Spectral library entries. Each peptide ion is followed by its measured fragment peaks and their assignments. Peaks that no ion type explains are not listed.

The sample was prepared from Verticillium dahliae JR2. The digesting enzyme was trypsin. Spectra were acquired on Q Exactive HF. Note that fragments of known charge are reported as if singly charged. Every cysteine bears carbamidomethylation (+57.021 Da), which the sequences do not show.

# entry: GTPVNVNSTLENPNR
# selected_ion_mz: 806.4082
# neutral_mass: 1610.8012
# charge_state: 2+
|m/z (Th)|Abundance|label|
|---:|---:|---:|
|169.134|53|int PV-CO|
|175.119|5|y1|
|186.123|8|int VN-CO|
|197.129|29|int PV|
|214.119|4|int VN|
|238.118|19|b3-H2O|
|256.129|5|b3|
|311.171|54|int PVN|
|327.203|3|a4|
|355.198|3|b4|
|369.188|5|y3-NH3|
|386.215|26|y3|
|410.238|15|int PVNV|
|451.229|5|b5-H2O|
|452.216|5|b5-NH3|
|500.258|25|y4|
|550.298|4|b6-H2O|
|568.308|3|b6|
|629.298|17|y5|
|718.853|2|y13-NH3²⁺|
|742.380|12|y6|
|843.430|25|y7|
|930.464|51|y8|
|1026.496|3|y9-H2O|
|1027.485|11|y9-NH3|
|1143.573|50|y10|
|1240.585|9|y11-NH3|
|1257.616|100|y11|
|1453.742|5|y13|
Posterior probability: 99%

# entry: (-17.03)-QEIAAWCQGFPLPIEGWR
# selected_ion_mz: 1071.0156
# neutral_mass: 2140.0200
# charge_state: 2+
|m/z (Th)|Abundance|label|
|---:|---:|---:|
|354.163|21|b3|
|418.215|18|y3|
|425.203|59|b4|
|496.241|28|b5|
|757.397|34|y6|
|967.536|100|y8|
|1027.431|20|b9|
|1171.607|24|y10|
|1459.709|22|y12|
Posterior probability: 99%

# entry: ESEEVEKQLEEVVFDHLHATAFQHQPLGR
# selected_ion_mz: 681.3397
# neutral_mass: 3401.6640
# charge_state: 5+
|m/z (Th)|Abundance|label|
|---:|---:|---:|
|240.134|10|int EK-H2O|
|241.082|18|int EE-H2O|
|242.150|2|int QL|
|243.135|3|int LE|
|251.150|3|int HL|
|258.145|4|int EK|
|259.092|22|int EE|
|328.115|14|b3-H2O|
|340.151|3|int EEV-H2O|
|346.124|4|b3|
|358.161|4|int EEV|
|368.195|3|int EKQ-H2O|
|372.176|3|int LEE|
|386.201|4|int EKQ|
|400.163|4|int FDH|
|409.227|2|y11³⁺|
|425.252|2|y4-NH3|
|442.278|100|y4|
|457.159|17|b4-H2O|
|471.241|2|int LEEV|
|475.171|2|b4|
|513.248|2|int FDHL|
|527.279|2|y9²⁺|
|553.312|4|y5-NH3|
|556.221|10|b5-H2O|
|570.338|26|y5|
|577.802|3|y10²⁺|
|685.258|3|b6-H2O|
|707.396|37|y6|
|835.450|11|y7|
|929.462|4|y16-NH3²⁺|
|937.981|19|y16²⁺|
|941.417|28|b8-H2O|
|959.428|6|b8|
|965.508|4|y8-NH3|
|982.511|5|y8|
|987.514|13|y17²⁺|
|1053.538|8|y9|
|1054.516|10|b9-H2O|
|1154.590|16|y10|
|1166.554|3|b20-H2O²⁺|
|1183.546|3|b10-H2O|
|1225.634|20|y11|
|1475.775|12|y13|
|1612.839|13|y14|
|1727.867|19|y15|
|1874.942|30|y16|
|1974.009|44|y17|
|2073.071|13|y18|
|2184.111|16|y19-H2O|
|2331.177|7|y20|
Posterior probability: 98%

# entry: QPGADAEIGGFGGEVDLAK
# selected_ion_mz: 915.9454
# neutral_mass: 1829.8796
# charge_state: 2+
|m/z (Th)|Abundance|label|
|---:|---:|---:|
|129.102|11|y1-H2O|
|130.086|7|y1-NH3|
|147.113|16|y1|
|159.076|2|int AD-CO|
|187.071|5|int AD|
|200.140|2|y2-H2O|
|201.123|2|y2-NH3|
|208.109|13|b2-H2O|
|209.093|16|b2-NH3|
|218.150|19|y2|
|226.118|5|b2|
|244.093|27|int GAD|
|266.114|6|b3-NH3|
|286.138|3|int GEV|
|315.129|7|int GADA|
|316.114|6|int DAE|
|331.234|18|y3|
|336.167|2|b4-H2O|
|337.151|25|b4-NH3|
|341.146|3|int PGAD|
|446.262|17|y4|
|451.192|11|b5-H2O|
|452.178|86|b5-NH3|
|522.224|3|b6-H2O|
|523.214|45|b6-NH3|
|541.228|2|int PGADAE|
|545.327|11|y5|
|651.271|9|b7-H2O|
|652.258|22|b7-NH3|
|731.392|8|y7|
|764.355|7|b8-H2O|
|782.370|2|b8|
|788.413|19|y8|
|878.404|7|b10-H2O|
|935.482|8|y9|
|992.503|20|y10|
|1025.470|8|b11-H2O|
|1026.461|2|b11-NH3|
|1031.497|2|y11-H2O|
|1049.527|100|y11|
|1082.489|2|b12-H2O|
|1139.509|3|b13-H2O|
|1162.610|46|y12|
|1268.539|9|b14-H2O|
|1291.664|14|y13|
|1362.680|18|y14|
|1367.624|2|b15-H2O|
|1477.704|7|y15|
|1482.656|18|b16-H2O|
|1483.635|8|b16-NH3|
|1595.729|5|b17-H2O|
|1605.771|8|y17|
Posterior probability: 99%

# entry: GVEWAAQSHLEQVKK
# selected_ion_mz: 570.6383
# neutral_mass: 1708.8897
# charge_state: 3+
|m/z (Th)|Abundance|label|
|---:|---:|---:|
|129.102|100|a2|
|130.086|5|y1-NH3|
|143.081|2|int AA|
|147.113|8|y1|
|157.097|26|b2|
|159.092|14|imm(W)|
|200.103|1|int AQ|
|216.096|1|int QS|
|225.099|5|int SH|
|228.134|1|int QV|
|230.129|2|int WA-CO|
|257.196|2|y2-H2O|
|258.123|4|int WA|
|275.208|11|y2|
|286.139|5|b3|
|288.135|10|int EW-CO|
|298.118|13|int EW-H2O|
|316.129|5|int EW|
|329.159|1|int WAA|
|353.155|1|int QSH|
|369.157|9|int EWA-H2O|
|371.192|1|int LEQ|
|374.278|4|y3|
|387.165|2|int EWA|
|424.195|1|int AQSH|
|472.220|1|b4|
|502.333|4|y4|
|540.294|1|y9-NH3²⁺|
|631.374|6|y5|
|704.373|2|y12-NH3²⁺|
|744.463|12|y6|
|768.390|4|y13-H2O²⁺|
|768.901|2|y13-NH3²⁺|
|881.516|9|y7|
|968.546|19|y8|
|1079.578|2|y9-NH3|
|1096.600|4|y9|
|1167.648|9|y10|
|1238.684|19|y11|
|1424.761|10|y12|
|1553.795|7|y13|
Posterior probability: 99%